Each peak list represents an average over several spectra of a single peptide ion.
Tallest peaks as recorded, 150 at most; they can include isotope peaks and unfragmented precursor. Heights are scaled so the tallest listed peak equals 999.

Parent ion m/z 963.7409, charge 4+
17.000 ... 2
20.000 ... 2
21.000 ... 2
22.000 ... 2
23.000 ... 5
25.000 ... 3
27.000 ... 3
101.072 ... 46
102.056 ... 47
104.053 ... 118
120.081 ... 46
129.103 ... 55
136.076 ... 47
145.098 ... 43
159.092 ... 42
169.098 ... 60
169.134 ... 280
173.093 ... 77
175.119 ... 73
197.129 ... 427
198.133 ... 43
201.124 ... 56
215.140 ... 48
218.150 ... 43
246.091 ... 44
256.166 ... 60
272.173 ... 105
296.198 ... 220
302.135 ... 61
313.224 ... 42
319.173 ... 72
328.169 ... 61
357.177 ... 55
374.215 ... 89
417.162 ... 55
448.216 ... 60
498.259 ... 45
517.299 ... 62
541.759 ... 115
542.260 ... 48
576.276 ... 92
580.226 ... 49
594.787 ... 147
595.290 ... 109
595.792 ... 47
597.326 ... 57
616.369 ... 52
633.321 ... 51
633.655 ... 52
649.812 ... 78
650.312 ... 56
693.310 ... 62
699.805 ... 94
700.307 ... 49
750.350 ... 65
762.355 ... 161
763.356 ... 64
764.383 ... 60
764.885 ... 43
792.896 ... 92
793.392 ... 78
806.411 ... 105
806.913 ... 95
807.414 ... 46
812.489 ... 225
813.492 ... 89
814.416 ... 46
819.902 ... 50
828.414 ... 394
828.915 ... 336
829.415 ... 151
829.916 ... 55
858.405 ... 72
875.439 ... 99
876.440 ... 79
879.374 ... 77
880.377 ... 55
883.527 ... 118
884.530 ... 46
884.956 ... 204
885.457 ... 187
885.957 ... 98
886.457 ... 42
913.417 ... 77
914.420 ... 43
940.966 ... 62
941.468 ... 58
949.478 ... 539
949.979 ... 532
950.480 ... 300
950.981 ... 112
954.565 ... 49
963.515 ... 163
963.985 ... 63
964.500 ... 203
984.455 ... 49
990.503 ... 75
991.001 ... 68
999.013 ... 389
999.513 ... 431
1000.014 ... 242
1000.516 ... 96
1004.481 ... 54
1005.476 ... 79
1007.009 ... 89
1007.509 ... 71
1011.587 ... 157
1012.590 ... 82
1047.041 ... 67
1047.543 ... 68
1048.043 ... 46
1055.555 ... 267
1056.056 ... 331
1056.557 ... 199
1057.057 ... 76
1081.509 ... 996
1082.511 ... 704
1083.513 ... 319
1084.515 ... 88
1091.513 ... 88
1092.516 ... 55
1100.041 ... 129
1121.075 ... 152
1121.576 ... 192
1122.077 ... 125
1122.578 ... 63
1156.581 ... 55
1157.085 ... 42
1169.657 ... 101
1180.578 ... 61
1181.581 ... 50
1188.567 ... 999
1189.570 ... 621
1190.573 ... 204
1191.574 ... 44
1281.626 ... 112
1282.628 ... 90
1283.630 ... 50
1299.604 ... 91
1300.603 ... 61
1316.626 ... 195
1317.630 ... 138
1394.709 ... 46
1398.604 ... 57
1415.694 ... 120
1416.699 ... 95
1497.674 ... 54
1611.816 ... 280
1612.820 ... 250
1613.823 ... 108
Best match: KVENIVREEMNNAGAIEVLMPVVQPSELWQESGR (prob. 99%)
Modified residues: none | Molecular formula: C166H271N47O54S2 | Theoretical neutral mass: 3850.9346 Da | Explained intensity: 67% | Cleavages seen: 19 of 33 | Residues the ladder does not order: K1-A13, P21-V22, S32-G33
Peak annotations: immonium Q 101.072, immonium E 102.056, immonium M 104.053, immonium W 159.092, int(PV-CO) 169.134, y1 175.119, int(PV) 197.129, int(PV) isotope 198.133, int(MN) 246.091, int(PVV) 296.198, y3 319.173, int(MPV) 328.169, int(ENI) 357.177, y4 448.216, y5 576.276, y10 2+ 594.787, y10 2+ isotope 595.290, y10 2+ 2nd isotope 595.792, b17 3+ 633.321, b17 3+ isotope 633.655, y11-H2O 2+ 649.812, y11-H2O 2+ isotope 650.312, y6 762.355, y6 isotope 763.356, b13 2+ 764.383, b13 2+ isotope 764.885, b14 2+ 792.896, b14 2+ isotope 793.392, y14 2+ 806.411, y14 2+ isotope 806.913, y14 2+ 2nd isotope 807.414, b15-NH3 2+ 819.902, b15 2+ 828.414, b15 2+ isotope 828.915, b15 2+ 2nd isotope 829.415, b15 2+ 3rd isotope 829.916, y7-NH3 858.405, y7 875.439, y7 isotope 876.440, b16 2+ 884.956, b16 2+ isotope 885.457, b16 2+ 2nd isotope 885.957, b16 2+ 3rd isotope 886.457, b17-NH3 2+ 940.966, b17-NH3 2+ isotope 941.468, b17 2+ 949.478, b17 2+ isotope 949.979, b17 2+ 2nd isotope 950.480, b17 2+ 3rd isotope 950.981, b18-NH3 2+ 990.503, b18-NH3 2+ isotope 991.001, b18 2+ 999.013, b18 2+ isotope 999.513, b18 2+ 2nd isotope 1000.014, b18 2+ 3rd isotope 1000.516, y8 1004.481, b19-NH3 2+ 1047.041, b19-NH3 2+ isotope 1047.543, b19-NH3 2+ 2nd isotope 1048.043, b19 2+ 1055.555, b19 2+ isotope 1056.056, b19 2+ 2nd isotope 1056.557, b19 2+ 3rd isotope 1057.057, y9 1091.513, y9 isotope 1092.516, b20 2+ 1121.075, b20 2+ isotope 1121.576, b20 2+ 2nd isotope 1122.077, b20 2+ 3rd isotope 1122.578, y10 1188.567, y10 isotope 1189.570, y10 2nd isotope 1190.573, y10 3rd isotope 1191.574, y11-NH3 1299.604, y11-NH3 isotope 1300.603, y11 1316.626, y11 isotope 1317.630, y12 1415.694, y12 isotope 1416.699, y14 1611.816, y14 isotope 1612.820, y14 2nd isotope 1613.823

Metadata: Source organism: Escherichia coli. Peptide fragmentation: HCD.